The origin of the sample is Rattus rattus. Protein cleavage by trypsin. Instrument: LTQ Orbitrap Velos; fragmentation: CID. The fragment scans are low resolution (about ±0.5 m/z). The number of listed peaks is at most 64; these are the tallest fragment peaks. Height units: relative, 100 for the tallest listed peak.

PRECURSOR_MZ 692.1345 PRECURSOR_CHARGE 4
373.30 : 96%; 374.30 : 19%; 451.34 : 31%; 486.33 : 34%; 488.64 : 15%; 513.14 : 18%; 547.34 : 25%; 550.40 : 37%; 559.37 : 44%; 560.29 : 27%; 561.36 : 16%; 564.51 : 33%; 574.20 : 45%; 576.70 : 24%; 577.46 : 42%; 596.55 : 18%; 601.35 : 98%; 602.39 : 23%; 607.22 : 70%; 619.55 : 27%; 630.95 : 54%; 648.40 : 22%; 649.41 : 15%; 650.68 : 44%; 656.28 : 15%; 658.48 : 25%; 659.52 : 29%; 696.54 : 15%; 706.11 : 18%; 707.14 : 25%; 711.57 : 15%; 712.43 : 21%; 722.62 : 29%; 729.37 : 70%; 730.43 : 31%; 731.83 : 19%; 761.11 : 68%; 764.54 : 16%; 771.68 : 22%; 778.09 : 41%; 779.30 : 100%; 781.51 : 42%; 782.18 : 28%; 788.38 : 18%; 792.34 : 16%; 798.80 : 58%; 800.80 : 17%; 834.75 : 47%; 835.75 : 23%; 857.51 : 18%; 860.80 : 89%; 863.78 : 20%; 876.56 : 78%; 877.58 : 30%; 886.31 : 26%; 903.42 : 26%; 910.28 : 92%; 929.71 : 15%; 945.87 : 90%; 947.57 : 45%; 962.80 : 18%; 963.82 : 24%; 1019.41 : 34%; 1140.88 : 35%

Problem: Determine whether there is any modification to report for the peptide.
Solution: Yes, namely an iTRAQ 8-plex tag on the N-terminus and an iTRAQ 8-plex tag on K6.

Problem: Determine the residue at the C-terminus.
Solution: Arginine (R)

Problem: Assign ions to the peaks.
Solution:
- y(3), 373.30
- y(4), 486.33
- y(5), 601.35
- y(6), 729.37
- y(7), 876.56
- y(8), 947.57
- b(2), 547.34
- b(9)^2, 860.80
- b(10)^2, 910.28
- b(11)^2, 945.87
- b(12)^2, 1019.41
- b(14)^2, 1140.88
- y(6)-17, 712.43
- y(10)-18^2, 596.55
- y(3) 13C, 374.30
- y(5) 13C, 602.39
- y(6) 13C, 730.43
- y(7) 13C, 877.58

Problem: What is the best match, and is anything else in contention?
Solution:
* (itraq8)-EIPFAK(itraq8)DFYVAFQDLPTR, 0.99

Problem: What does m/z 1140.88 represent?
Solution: The signal at m/z 1140.88 corresponds to b(14)^2, namely the first 14 residues (EIPFAKDFYVAFQD), charge 2+.